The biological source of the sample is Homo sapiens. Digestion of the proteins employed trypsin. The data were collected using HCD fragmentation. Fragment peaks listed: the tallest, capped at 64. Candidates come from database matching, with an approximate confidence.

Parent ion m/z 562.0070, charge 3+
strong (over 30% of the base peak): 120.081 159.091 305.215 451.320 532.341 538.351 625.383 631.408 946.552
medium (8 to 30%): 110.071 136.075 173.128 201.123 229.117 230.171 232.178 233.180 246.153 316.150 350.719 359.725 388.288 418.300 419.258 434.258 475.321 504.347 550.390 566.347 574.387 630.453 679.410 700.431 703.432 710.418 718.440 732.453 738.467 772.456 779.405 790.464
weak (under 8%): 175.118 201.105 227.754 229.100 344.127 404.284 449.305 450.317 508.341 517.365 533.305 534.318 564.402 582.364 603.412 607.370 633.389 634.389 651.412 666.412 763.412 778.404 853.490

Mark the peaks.
451.320 is y1, 538.351 is y2, 625.383 is y3, 738.467 is y4, 853.490 is y5, 633.389 is y9^2+, 419.258 is b1, 532.341 is b2, 631.408 is b3, 718.440 is b4, 946.552 is b6, 607.370 is y3-H2O, 700.431 is b4-H2O, 504.347 is a2, 603.412 is a3, 173.128 is int. SL-CO, 201.123 is int. SL, 229.117 is int. LD, 316.150 is int. SLD, 305.215 is cleaved tag

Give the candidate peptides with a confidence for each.
[TMTpro]-NLVSLDISSK[TMTpro] [99%]

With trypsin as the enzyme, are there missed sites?
It has none.